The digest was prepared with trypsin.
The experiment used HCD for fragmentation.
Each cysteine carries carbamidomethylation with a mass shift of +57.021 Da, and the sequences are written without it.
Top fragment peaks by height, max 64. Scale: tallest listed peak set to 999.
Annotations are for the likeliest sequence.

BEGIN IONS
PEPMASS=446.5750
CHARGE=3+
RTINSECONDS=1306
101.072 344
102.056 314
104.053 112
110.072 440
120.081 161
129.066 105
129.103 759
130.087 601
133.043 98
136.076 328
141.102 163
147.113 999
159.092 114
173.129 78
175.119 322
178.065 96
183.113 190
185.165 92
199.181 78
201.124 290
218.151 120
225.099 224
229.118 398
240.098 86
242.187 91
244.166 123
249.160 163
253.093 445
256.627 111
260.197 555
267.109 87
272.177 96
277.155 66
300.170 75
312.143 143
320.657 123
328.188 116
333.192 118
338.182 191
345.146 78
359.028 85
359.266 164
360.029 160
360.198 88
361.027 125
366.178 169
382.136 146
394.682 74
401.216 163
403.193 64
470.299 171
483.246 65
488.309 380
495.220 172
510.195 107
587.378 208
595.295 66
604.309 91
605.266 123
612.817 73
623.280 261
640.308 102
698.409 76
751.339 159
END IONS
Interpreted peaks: 147.113 y1; 260.197 y2; 359.266 y3; 488.309 y4; 587.378 y5; 612.817 y10 2+; 229.118 b2; 366.178 b3; 495.220 b4; 623.280 b5; 312.143 b5 2+; 751.339 b6; 129.103 y1-H2O; 130.087 y1-NH3; 242.187 y2-H2O; 470.299 y4-H2O; 698.409 y6-NH3; 604.309 y10-NH3 2+; 605.266 b5-H2O; 201.124 a2; 338.182 a3; 225.099 int DH-CO; 253.093 int DH; 267.109 int HE; 328.188 int VEV; 382.136 int DHE; 510.195 int DHEQ; 101.072 imm. Q; 102.056 imm. E; 110.072 imm. H
Leading candidate: LDHEQQVEVLK
How sure: 0.99
Competing matches: -
Calculated monoisotopic mass: 1336.6987 Da
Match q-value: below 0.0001
Neutral mass: 1336.703 Da
Order not fixed by the main ion series: none